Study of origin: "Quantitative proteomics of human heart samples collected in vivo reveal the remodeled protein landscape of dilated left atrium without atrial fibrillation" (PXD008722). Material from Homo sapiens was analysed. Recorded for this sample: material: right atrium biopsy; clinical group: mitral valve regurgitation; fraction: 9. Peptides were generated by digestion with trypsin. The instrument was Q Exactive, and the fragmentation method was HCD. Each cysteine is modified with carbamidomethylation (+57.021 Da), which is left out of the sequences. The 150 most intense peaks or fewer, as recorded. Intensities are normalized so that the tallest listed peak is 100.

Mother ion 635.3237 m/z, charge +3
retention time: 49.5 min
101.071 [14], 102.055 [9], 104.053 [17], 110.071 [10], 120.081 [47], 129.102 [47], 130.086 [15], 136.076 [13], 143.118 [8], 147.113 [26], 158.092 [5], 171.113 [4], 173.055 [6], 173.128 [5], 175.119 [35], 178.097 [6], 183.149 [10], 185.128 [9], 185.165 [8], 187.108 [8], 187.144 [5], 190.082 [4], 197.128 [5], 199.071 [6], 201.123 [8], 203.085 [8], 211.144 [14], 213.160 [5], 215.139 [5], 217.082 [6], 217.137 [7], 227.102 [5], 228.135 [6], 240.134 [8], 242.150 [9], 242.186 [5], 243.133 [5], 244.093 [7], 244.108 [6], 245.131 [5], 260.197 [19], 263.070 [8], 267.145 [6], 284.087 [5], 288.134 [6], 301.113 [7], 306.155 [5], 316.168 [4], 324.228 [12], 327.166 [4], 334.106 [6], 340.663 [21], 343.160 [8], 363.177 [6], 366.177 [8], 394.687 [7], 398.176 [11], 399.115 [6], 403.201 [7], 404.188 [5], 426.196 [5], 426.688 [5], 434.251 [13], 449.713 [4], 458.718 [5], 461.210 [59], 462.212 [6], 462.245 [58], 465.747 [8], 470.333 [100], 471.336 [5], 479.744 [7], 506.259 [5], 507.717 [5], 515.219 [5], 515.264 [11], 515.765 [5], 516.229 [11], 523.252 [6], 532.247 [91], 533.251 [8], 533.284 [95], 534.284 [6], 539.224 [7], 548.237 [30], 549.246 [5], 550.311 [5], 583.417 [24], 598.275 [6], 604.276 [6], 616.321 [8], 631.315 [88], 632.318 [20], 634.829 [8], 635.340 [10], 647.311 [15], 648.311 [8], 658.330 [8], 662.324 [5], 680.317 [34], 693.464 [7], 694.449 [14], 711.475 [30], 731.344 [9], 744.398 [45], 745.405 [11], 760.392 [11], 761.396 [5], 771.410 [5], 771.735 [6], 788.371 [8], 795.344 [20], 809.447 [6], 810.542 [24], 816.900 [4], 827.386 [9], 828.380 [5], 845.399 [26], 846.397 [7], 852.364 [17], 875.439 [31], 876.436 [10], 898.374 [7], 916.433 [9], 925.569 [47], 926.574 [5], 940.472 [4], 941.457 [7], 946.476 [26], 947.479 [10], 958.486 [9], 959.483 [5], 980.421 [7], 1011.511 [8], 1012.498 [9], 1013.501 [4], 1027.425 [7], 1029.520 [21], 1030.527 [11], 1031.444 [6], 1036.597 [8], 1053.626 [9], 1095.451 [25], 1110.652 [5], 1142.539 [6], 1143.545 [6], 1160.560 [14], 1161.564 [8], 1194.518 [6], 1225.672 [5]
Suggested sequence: QKSELSDGIAMLVAGNDR [secure, 99%]
Mods: none; Formula: C78H134N24O29S; Precursor error: +1.2 ppm; Matched intensity: 38%; Bonds covered: 10 of 17; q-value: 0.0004; Protein match: Tripartite motif-containing protein 54 (TRIM54, Q9BYV2); Position in protein: 170-187; Taxon: Homo sapiens; Measured neutral mass: 1902.949 Da
Peak identities: 532.247 is y_5, 631.315 is y_6, 461.210 is y_4, 120.081 is b_2-18(2+), 744.398 is y_7, 175.119 is y_1, 875.439 is y_8, 946.476 is y_9, 845.399 is b_8, 1029.520 is b_10, 632.318 is y_6+i, 104.053 is imm(M), 1160.560 is b_11, 101.071 is a_1, 1030.527 is b_10+i, 515.264 is b_10(2+), 745.405 is y_7+i, 876.436 is y_8+i, 947.479 is y_9+i, 958.486 is b_9, 102.055 is imm(E), 827.386 is b_8-18, 1012.498 is b_10-17, 242.150 is int(GIA), 533.251 is y_5+i, 240.134 is b_2-17, 1011.511 is b_10-18, 1161.564 is b_11+i, 788.371 is b_7, 846.397 is b_8+i, 941.457 is b_9-17, 479.744 is b_9(2+), 1142.539 is b_11-18, 228.135 is int(VAG), 462.212 is y_4+i, 1143.545 is b_11-18+i, 515.765 is b_10(2+)+i, 515.219 is y_5-17, 404.188 is y_3, 158.092 is y_1-17, 959.483 is b_9+i, 506.259 is b_10-18(2+), 327.166 is b_3-17, 1013.501 is b_10-17+i, 316.168 is int(IAM), 940.472 is b_9-18